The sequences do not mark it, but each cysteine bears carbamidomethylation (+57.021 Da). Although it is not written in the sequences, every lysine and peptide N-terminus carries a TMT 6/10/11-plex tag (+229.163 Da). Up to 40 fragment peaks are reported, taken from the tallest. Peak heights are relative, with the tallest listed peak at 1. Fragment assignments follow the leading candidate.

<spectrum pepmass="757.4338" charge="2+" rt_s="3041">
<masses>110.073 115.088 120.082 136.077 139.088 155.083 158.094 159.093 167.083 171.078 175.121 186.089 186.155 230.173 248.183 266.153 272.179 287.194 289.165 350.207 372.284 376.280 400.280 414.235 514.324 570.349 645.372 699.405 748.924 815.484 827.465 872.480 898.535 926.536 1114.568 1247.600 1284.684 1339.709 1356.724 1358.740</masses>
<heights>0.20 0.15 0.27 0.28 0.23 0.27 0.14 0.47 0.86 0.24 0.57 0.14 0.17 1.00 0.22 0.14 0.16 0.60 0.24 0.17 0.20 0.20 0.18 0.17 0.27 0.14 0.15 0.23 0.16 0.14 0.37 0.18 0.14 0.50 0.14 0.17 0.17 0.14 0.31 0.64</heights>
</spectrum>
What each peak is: 158.094 [y1-NH3], 159.093 [imm(W)], 175.121 [y1], 230.173 [intact tag], 287.194 [b1], 289.165 [y3], 372.284 [a2], 400.280 [b2], 514.324 [b3], 699.405 [b5], 748.924 [parent-NH3++], 827.465 [b6], 872.480 [y8], 898.535 [a7], 926.536 [b7]
Assignment: GINQGQVWIGGR 99%
Mods: only the fixed ones; Molecular formula: C64[13C]4H109N20[15N]O18; Intensity explained: 47%; Bonds covered: 9 of 11; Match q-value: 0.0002; Source protein: Bone marrow proteoglycan (Prg2, Q61878); Position in protein: 152-163; Measured neutral mass: 1512.853 Da

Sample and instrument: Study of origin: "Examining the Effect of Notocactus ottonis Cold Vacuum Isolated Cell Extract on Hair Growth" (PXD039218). Conditions of this sample: organism: Mus musculus; material: skin; treatment: vehicle (propylene glycol, ethanol, water); time: 1 week; fraction: 4. The proteins had been digested by trypsin. The fragmentation method was HCD, and the measurements were made on Q Exactive.